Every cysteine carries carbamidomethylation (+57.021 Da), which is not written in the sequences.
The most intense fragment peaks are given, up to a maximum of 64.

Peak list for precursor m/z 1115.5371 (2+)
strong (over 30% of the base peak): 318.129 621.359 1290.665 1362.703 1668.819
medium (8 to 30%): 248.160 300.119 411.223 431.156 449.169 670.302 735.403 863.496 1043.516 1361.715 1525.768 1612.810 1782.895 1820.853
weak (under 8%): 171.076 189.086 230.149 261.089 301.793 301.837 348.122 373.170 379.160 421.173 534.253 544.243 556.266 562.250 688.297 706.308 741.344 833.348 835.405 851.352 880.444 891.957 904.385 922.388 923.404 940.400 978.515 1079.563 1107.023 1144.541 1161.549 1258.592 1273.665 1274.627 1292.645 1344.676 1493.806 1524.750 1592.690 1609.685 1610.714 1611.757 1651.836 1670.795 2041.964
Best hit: TSEMIGSYAPNTDKNPIYTK
How sure: confident, 99%
Runners-up: none close
Mods: none | Calculated monoisotopic mass: 2229.0623 Da | Taxon: Sordaria macrospora | Measured neutral mass: 2229.060 Da | Residues whose order the peaks leave open: T1-S2, G6-S7, P10-N11, P16-I17, T19-K20
Peak annotations: 171.076 (b2-18); 189.086 (b2); 230.149 (y2-18); 248.160 (y2); 261.089 (internal EM); 300.119 (b3-18); 318.129 (b3); 348.122 (internal SEM); 379.160 (internal GSYA); 411.223 (y3); 421.173 (a4); 431.156 (b4-18); 449.169 (b4); 544.243 (b5-18); 562.250 (b5); 621.359 (y5); 688.297 (b7-18); 706.308 (b7); 735.403 (y6); 851.352 (b8-18); 863.496 (y7); 922.388 (b9-18); 940.400 (b9); 978.515 (y8); 1079.563 (y9); 1107.023 (p-17^2+); 1290.665 (y11); 1344.676 (y12-17); 1361.715 (y12); 1524.750 (y13); 1592.690 (b15-17); 1668.819 (y15); 2041.964 (y18)

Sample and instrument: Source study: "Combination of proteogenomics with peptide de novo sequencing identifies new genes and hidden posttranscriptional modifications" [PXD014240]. Sampled organism(s): Sordaria macrospora. The protease used was trypsin.